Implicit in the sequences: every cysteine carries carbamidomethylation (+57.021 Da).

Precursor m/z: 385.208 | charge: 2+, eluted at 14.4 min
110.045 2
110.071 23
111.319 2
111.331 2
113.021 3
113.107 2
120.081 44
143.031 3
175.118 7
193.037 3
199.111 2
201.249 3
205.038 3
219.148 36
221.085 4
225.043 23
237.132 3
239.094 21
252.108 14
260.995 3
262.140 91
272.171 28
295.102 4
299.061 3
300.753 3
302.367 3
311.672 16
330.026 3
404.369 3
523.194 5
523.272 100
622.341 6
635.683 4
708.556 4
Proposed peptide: FVHNPR (likely, 80%)
Peak identities: imm H at 110.071, imm F at 120.081, y1 at 175.118, a2 at 219.148, internal VH at 237.132, internal HN at 252.108, y4²⁺ at 262.140, y2 at 272.171, y5²⁺ at 311.672, y4 at 523.272, y5 at 622.341

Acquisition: The sample comes from Homo sapiens. Proteolytic enzyme: trypsin. Fragmentation technique: HCD.